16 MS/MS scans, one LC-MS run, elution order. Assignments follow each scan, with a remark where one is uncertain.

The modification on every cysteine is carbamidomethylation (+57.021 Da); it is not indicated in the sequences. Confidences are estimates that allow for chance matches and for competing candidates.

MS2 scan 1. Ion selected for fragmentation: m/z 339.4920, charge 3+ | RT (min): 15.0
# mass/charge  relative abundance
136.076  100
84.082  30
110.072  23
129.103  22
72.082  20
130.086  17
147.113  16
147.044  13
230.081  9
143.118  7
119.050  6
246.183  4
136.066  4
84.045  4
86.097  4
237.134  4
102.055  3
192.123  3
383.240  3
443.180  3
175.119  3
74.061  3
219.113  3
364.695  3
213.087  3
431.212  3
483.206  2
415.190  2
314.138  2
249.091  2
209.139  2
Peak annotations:
Y immonium	136.076
K-NH3 immonium	84.082
H immonium	110.072
y_1-H2O	129.103
V immonium	72.082
y_1-NH3	130.086
y_1	147.113
y_2	246.183
E-H2O immonium	84.045
HV internal	237.134
E immonium	102.055
y_3++	192.123
y_3	383.240
y_1++	74.061
GHHV internal	431.212
HV-CO internal	209.139
Candidates, best first: {"YM[Oxidation]EGHHVK": "80%"}

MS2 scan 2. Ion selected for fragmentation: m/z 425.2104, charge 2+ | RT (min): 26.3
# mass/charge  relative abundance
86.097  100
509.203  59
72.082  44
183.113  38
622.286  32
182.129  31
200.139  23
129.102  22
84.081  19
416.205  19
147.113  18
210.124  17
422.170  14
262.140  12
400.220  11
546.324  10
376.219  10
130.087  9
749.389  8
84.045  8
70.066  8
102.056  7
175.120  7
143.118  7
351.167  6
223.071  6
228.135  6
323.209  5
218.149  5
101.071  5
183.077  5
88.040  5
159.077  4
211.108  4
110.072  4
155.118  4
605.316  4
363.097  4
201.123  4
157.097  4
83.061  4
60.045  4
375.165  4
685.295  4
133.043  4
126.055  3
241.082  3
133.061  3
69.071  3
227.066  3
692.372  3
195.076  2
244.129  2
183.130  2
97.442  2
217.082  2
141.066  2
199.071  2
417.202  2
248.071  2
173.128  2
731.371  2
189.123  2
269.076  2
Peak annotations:
L/I immonium	86.097
y_4	509.203
V immonium	72.082
IS-H2O internal	183.113
y_5	622.286
a_2	200.139
y_1-H2O	129.102
K-NH3 immonium	84.081
parent-H2O++	416.205
y_1	147.113
b_2-H2O	210.124
y_3	422.170
y_2	262.140
y_1-NH3	130.087
Q-NH3 immonium	84.045
b_2	228.135
b_3-H2O	323.209
a_1	101.071
D immonium	88.040
b_2-NH3	211.108
SCD internal	363.097
IS internal	201.123
S immonium	60.045
b_6-H2O	685.295
C(cam) immonium	133.043
y_2-H2O	244.129
SC internal	248.071
IS-CO internal	173.128
Candidates, best first: {"QVISCDK": "99%"}
Mass error: +0.1 ppm | Bonds covered: 5 of 6 | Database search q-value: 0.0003 | Order not fixed by the main ion series: Q1-V2

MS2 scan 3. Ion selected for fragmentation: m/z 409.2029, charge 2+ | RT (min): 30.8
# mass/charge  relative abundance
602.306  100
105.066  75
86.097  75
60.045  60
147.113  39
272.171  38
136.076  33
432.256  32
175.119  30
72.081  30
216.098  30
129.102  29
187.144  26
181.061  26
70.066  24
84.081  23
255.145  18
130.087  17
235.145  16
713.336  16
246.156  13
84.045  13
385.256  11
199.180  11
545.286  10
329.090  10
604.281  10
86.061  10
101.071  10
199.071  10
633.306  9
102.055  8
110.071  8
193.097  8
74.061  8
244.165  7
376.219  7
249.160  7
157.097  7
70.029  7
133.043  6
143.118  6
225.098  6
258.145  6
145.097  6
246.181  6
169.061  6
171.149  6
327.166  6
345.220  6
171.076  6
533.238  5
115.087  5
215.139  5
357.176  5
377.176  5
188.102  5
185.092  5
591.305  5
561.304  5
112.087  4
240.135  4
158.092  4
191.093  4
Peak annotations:
y_5	602.306
L/I immonium	86.097
a_1	60.045
y_2	272.171
y_1	175.119
b_2	216.098
P immonium	70.066
y_2-NH3	255.145
y_6-NH3	713.336
Q-NH3 immonium	84.045
y_3	385.256
y_4	545.286
Q immonium	101.071
b_2-NH3	199.071
C(cam) immonium	133.043
y_6-NH3++	357.176
a_2	188.102
R-NH3 immonium	112.087
y_1-NH3	158.092
Candidates, best first: {"SQGCLPR": "99%"}
Mass error: +0.0 ppm | Bonds covered: 5 of 6 | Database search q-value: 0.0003 | Order not fixed by the main ion series: S1-Q2

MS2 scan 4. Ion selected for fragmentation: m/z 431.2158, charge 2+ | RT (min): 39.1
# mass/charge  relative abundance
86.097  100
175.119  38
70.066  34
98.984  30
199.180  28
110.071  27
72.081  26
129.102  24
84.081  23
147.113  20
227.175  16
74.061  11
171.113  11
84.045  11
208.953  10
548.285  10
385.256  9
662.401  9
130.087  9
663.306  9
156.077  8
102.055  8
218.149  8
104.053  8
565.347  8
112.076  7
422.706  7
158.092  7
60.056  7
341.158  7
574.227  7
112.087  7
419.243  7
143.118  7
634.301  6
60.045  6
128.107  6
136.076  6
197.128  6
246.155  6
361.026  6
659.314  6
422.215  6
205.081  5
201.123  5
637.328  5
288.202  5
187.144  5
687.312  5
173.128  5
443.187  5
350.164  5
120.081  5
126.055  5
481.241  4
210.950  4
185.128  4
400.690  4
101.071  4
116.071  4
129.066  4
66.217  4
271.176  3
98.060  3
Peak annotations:
L/I immonium	86.097
y_1	175.119
E-H2O immonium	84.045
y_4	548.285
E immonium	102.055
M immonium	104.053
parent-NH3++	422.706
y_1-NH3	158.092
b_5	574.227
R-NH3 immonium	112.087
y_3	419.243
a_6	659.314
parent-H2O++	422.215
y_2	288.202
b_6	687.312
b_4	443.187
a_1	101.071
y_2-NH3	271.176
Candidates, best first: {"QQGEMLR": "90%"}
Mass error: -0.5 ppm | Bonds covered: 4 of 6 | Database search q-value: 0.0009 | Order not fixed by the main ion series: Q1-G3

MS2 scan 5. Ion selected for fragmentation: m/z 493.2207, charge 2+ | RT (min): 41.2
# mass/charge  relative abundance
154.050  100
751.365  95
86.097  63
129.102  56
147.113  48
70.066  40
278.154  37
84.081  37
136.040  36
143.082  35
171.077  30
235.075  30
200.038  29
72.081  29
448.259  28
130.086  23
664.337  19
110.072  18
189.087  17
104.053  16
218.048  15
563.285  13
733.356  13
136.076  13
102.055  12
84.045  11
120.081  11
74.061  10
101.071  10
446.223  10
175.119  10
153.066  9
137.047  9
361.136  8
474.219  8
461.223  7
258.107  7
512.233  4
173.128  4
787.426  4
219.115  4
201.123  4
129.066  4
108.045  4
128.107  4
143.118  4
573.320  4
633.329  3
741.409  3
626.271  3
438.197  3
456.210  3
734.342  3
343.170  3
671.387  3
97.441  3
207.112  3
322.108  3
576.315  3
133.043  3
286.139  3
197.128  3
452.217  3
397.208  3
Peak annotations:
y_7	751.365
L/I immonium	86.097
y_1-H2O	129.102
y_1	147.113
y_2	278.154
K-NH3 immonium	84.081
b_2-CH4SO	171.077
b_2	235.075
y_4	448.259
y_1-NH3	130.086
y_6	664.337
M immonium	104.053
y_5	563.285
y_7-H2O	733.356
T immonium	74.061
STDG internal	361.136
parent-CH4SO++	461.223
b_3-CH4SO	258.107
y_7-NH3	734.342
b_3	322.108
DGL internal	286.139
Candidates, best first: {"SM[Oxidation]STDGLMK": "99%"}
Mass error: +1.2 ppm | Bonds covered: 6 of 8 | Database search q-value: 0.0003 | Order not fixed by the main ion series: S1-M2, G6-L7

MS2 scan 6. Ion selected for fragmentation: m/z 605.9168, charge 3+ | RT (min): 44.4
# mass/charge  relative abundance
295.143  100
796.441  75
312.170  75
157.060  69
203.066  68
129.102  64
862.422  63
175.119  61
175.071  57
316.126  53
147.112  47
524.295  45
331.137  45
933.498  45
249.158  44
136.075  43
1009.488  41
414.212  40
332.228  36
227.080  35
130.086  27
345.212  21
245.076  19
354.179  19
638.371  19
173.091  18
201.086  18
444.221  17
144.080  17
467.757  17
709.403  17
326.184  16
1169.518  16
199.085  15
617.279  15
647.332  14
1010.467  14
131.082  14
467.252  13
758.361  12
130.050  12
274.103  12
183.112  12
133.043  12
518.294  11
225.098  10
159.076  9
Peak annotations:
b_2	203.066
y_1-H2O	129.102
y_8	862.422
a_2	175.071
y_1	147.112
y_9	1009.488
y_3	332.228
y_1-NH3	130.086
y_10	1169.518
y_6	647.332
y_7-NH3	758.361
b_3	274.103
C(cam) immonium	133.043
y_5	518.294
Candidates, best first: {"SDAEDECFSQEADGKK": "99%"}
Mass error: +1.1 ppm | Bonds covered: 9 of 15 | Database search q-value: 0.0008 | Order not fixed by the main ion series: S1-D2, E4-E6, S9-Q10, A12-D13, G14-K15
Likely co-fragmented peptide: YIHSANVLHR (2+), giving y_1 175.119, b_3 414.212, y_5 638.371, y_6 709.403, y_7 796.441, y_8 933.498

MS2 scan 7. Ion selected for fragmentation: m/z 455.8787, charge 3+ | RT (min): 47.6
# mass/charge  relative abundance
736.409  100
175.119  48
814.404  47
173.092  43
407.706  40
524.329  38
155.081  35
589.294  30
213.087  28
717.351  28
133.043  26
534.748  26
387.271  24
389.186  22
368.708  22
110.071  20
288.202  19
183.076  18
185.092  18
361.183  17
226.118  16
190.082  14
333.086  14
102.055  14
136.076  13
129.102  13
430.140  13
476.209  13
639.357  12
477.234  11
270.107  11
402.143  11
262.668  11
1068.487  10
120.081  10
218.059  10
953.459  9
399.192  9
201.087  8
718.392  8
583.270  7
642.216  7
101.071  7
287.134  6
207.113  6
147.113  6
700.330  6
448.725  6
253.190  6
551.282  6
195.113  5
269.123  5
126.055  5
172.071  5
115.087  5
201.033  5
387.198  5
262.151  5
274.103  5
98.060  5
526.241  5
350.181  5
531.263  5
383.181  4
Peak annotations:
y_6	736.409
y_1	175.119
a_2	173.092
y_4	524.329
PD internal	213.087
C(cam) immonium	133.043
y_9++	534.748
y_3	387.271
y_10+++	389.186
y_6++	368.708
H immonium	110.071
y_2	288.202
b_2-H2O	183.076
PD-CO internal	185.092
DGC internal	333.086
a_1	102.055
PDGC internal	430.140
y_5	639.357
y_8++	477.234
PDG internal	270.107
y_4++	262.668
y_9	1068.487
GC internal	218.059
y_8	953.459
b_2	201.087
y_6-H2O	718.392
y_10++	583.270
PDGCPD internal	642.216
y_7++	448.725
Candidates, best first: {"EAPDGCPDHVLR": "99%"}
Mass error: -0.0 ppm | Bonds covered: 10 of 11 | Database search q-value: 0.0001 | Order not fixed by the main ion series: E1-A2

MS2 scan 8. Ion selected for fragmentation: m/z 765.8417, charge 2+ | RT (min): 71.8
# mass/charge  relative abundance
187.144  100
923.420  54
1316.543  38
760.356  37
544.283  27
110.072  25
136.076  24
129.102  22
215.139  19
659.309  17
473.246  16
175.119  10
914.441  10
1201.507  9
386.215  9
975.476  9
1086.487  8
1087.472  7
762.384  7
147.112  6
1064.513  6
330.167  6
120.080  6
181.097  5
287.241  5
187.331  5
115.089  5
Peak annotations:
a_2	187.144
y_8	923.420
y_11	1316.543
y_7	760.356
y_5	544.283
Y immonium	136.076
b_2	215.139
y_6	659.309
y_4	473.246
y_1	175.119
y_10	1201.507
y_3	386.215
y_9	1086.487
b_3	330.167
Candidates, best first: {"TLDDYYTDASPNR": "99%"}
Mass error: +3.5 ppm | Bonds covered: 10 of 12 | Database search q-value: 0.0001 | Order not fixed by the main ion series: T1-L2, P11-N12

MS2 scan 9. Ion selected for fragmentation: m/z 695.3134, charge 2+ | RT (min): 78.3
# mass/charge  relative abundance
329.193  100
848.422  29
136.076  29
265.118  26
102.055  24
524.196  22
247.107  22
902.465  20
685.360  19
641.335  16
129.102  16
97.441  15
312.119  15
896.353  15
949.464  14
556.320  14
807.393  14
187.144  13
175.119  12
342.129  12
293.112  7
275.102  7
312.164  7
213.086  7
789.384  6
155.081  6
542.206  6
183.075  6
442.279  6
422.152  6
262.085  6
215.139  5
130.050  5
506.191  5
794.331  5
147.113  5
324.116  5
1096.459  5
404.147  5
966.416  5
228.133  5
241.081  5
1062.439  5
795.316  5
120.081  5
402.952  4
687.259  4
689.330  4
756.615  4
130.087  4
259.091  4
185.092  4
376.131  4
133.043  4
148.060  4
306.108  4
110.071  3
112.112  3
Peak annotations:
y_3	329.193
y_7	848.422
Y immonium	136.076
TY internal	265.118
E immonium	102.055
b_5-H2O	524.196
TY-H2O internal	247.107
y_6	685.360
b_3	312.119
y_8	949.464
y_5	556.320
y_1	175.119
YE internal	293.112
YE-H2O internal	275.102
y_3-NH3	312.164
a_2	155.081
b_5	542.206
b_2	183.075
y_4	442.279
NI internal	228.133
EE-H2O internal	241.081
b_6-H2O	687.259
EE internal	259.091
Candidates, best first: {"[Gln->pyro-Glu]-QAEETYENIPGR": "90%"}
Mass error: -6.2 ppm | Bonds covered: 9 of 11 | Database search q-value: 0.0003 | Order not fixed by the main ion series: Q1-A2, P10-G11

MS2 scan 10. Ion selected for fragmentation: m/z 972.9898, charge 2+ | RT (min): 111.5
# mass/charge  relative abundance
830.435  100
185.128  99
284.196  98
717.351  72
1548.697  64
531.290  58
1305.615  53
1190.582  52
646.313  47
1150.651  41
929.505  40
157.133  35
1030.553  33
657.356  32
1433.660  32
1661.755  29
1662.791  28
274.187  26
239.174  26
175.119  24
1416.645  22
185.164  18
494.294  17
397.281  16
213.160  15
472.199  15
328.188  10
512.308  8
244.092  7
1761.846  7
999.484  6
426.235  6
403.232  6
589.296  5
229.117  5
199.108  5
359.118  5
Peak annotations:
y_7	830.435
b_2	185.128
b_3	284.196
y_6	717.351
y_13	1548.697
y_4	531.290
y_11	1305.615
y_10	1190.582
y_5	646.313
y_8	929.505
a_2	157.133
y_9	1030.553
y_12	1433.660
y_2	274.187
y_1	175.119
y_12-NH3	1416.645
LV-CO internal	185.164
b_5-H2O	494.294
b_4	397.281
LV internal	213.160
VLD internal	328.188
b_5	512.308
DQ internal	244.092
y_3	403.232
LD internal	229.117
DQD internal	359.118
Candidates, best first: {"ALVLDQDCTVLADQEVR": "99%"}
Mass error: +1.4 ppm | Bonds covered: 15 of 16 | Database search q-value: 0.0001 | Order not fixed by the main ion series: A1-L2

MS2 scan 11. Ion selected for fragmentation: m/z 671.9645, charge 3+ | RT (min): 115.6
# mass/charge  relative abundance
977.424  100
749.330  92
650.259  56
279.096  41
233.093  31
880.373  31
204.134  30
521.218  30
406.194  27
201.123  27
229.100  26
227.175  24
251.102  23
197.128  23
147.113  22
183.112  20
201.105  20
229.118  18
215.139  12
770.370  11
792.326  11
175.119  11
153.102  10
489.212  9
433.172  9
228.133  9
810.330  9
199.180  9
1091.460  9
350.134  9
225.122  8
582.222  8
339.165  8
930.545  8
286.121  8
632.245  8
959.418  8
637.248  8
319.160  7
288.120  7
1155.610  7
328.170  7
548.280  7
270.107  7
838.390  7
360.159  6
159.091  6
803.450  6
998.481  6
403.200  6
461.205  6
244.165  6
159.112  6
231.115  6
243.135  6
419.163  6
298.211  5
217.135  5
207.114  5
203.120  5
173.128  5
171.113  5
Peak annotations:
y_9	977.424
y_7	749.330
y_6	650.259
b_2	279.096
TM internal	233.093
y_8	880.373
y_2	204.134
y_5	521.218
y_4	406.194
VE-CO internal	201.123
PM internal	229.100
a_2	251.102
y_1	147.113
PM-CO internal	201.105
VE internal	229.118
EI-CO internal	215.139
b_7-H2O	792.326
y_9++	489.212
b_4-H2O	433.172
IN internal	228.133
b_7	810.330
y_10	1091.460
b_3	350.134
EI-H2O internal	225.122
b_5	582.222
y_6-H2O	632.245
y_9-H2O	959.418
y_3	319.160
DAT internal	288.120
PMV internal	328.170
DAT-H2O internal	270.107
MVE internal	360.159
ATMV internal	403.200
TMVE internal	461.205
MV internal	231.115
EI internal	243.135
MV-CO internal	203.120
Candidates, best first: {"YDATMVEINPMVEDSDGK": "99%"}
Mass error: +0.5 ppm | Bonds covered: 14 of 17 | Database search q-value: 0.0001 | Order not fixed by the main ion series: Y1-D2, T4-M5, V6-E7

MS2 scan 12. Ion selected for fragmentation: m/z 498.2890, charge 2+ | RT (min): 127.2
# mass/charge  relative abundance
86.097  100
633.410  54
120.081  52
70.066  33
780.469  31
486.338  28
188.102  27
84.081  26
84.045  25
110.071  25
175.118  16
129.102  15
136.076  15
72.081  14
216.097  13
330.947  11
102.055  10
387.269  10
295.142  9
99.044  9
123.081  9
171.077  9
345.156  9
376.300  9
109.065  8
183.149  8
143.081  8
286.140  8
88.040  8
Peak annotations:
L/I immonium	86.097
y_5	633.410
F immonium	120.081
y_6	780.469
y_4	486.338
a_2	188.102
y_1	175.118
V immonium	72.081
b_2	216.097
y_3	387.269
FF internal	295.142
b_3-H2O	345.156
Candidates, best first: {"NTFFVLVR": "99%"}
Mass error: +3.5 ppm | Bonds covered: 5 of 7 | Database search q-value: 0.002 | Order not fixed by the main ion series: N1-T2, L6-V7

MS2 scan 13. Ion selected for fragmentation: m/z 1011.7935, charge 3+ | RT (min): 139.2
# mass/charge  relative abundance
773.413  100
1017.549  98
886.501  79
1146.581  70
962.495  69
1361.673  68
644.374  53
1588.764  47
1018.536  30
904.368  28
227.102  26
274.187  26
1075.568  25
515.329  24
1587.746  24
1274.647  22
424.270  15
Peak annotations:
y_6	773.413
y_8	1017.549
y_7	886.501
y_9	1146.581
y_11	1361.673
y_5	644.374
b_8	904.368
PE internal	227.102
y_2	274.187
y_4	515.329
y_13	1587.746
y_10	1274.647
Candidates, best first: {"SILCGEDEIAEDNPESQEMLEEQLVR": "90%"}
Mass error: -0.1 ppm | Bonds covered: 11 of 25 | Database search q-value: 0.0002 | Order not fixed by the main ion series: S1-E8, I9-N13, P14-E15, Q23-L24, V25-R26

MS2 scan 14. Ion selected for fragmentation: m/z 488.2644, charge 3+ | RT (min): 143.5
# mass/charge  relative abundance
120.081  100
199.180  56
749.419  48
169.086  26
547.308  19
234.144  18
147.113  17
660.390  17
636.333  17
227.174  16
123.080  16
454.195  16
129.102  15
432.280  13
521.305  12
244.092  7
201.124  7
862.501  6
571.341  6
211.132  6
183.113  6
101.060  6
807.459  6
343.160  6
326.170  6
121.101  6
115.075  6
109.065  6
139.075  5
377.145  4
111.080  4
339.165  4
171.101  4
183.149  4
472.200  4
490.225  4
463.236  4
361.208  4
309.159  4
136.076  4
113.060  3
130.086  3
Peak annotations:
F immonium	120.081
y_5	547.308
y_2	234.144
y_1	147.113
y_6	660.390
b_4-H2O	454.195
y_1-H2O	129.102
y_4	432.280
QD internal	244.092
a_2	201.124
y_7	807.459
VQD internal	343.160
y_2-NH3++	109.065
b_3-H2O	339.165
b_4	472.200
y_1-NH3	130.086
Candidates, best first: {"EVQDLAFLDVVSK": "99%"}
Mass error: -0.1 ppm | Bonds covered: 7 of 12 | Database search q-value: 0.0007 | Order not fixed by the main ion series: E1-D4, L5-A6

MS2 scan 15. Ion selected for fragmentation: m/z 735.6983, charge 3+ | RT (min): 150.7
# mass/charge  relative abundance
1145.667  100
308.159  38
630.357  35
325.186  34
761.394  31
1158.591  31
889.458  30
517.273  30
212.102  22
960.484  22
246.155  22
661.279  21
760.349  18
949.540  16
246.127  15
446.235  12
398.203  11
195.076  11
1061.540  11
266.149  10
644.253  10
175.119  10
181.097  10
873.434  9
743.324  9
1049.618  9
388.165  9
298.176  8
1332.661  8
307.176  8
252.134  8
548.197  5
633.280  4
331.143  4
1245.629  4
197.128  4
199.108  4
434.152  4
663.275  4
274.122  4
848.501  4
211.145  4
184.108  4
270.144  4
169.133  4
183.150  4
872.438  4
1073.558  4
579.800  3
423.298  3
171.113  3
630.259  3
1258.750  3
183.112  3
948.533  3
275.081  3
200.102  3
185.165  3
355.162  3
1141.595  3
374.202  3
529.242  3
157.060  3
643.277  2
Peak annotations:
y_6	630.357
y_7	761.394
y_11	1158.591
y_8	889.458
y_5	517.273
y_9	960.484
y_2	246.155
b_5	661.279
b_6	760.349
a_2	246.127
y_4	446.235
PTAQ internal	398.203
y_10	1061.540
b_5-NH3	644.253
y_1	175.119
PT-H2O internal	181.097
b_7	873.434
b_6-NH3	743.324
LCN internal	388.165
y_13	1332.661
PTA-H2O internal	252.134
b_4	548.197
a_5	633.280
AQM internal	331.143
y_12	1245.629
PT internal	199.108
b_3	434.152
b_2	274.122
PTA internal	270.144
y_8-NH3	872.438
y_11++	579.800
PT-CO internal	171.113
CN internal	275.081
AQ internal	200.102
PTAQM internal	529.242
Candidates, best first: {"CLCNLVLSSPTAQMLAAEAR": "99%"}
Mass error: -1.0 ppm | Bonds covered: 17 of 19 | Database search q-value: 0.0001 | Order not fixed by the main ion series: C1-L2, A17-E18
Likely co-fragmented peptide: NPLPVTLTNVVFR (2+), giving b_2 212.102, b_3 325.186, y_7 848.501, y_8 949.540, y_10 1145.667, y_11 1258.750

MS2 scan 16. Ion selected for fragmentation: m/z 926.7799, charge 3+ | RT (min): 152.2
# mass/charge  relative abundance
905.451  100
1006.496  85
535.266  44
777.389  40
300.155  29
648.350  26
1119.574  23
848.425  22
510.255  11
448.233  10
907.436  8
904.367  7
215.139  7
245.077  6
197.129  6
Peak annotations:
y_8	905.451
y_9	1006.496
y_4	535.266
y_6	777.389
b_3	300.155
y_5	648.350
y_10	1119.574
y_7	848.425
b_5-H2O	510.255
y_3	448.233
LT internal	215.139
ED internal	245.077
LT-H2O internal	197.129
Candidates, best first: {"EGLLDVEKLECEDELTGAEISCLR": "90%"}
Mass error: +2.9 ppm | Bonds covered: 9 of 23 | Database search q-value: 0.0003 | Order not fixed by the main ion series: E1-L3, L4-E14, C22-R24

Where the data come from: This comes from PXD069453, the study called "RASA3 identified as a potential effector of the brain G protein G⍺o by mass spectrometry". The sample comes from Mus musculus. The study asks whether activated Gαo directly binds effector proteins in the brain. Gαo complexes were immunopurified from mouse brain lysates pretreated with GDP or GTPγS, with control IgG immunoprecipitations as negative controls, in triplicate, and analysed by LC-MS/MS to find proteins enriched with active Gαo. Recorded for this sample: material: whole brain lysate immunoprecipitate; treatment: anti-Gαo IP, GDP; dose: 100 µM nucleotide; extract: gel plug in-gel tryptic digest. The peptides result from digestion with trypsin. Data were collected on Q Exactive Plus.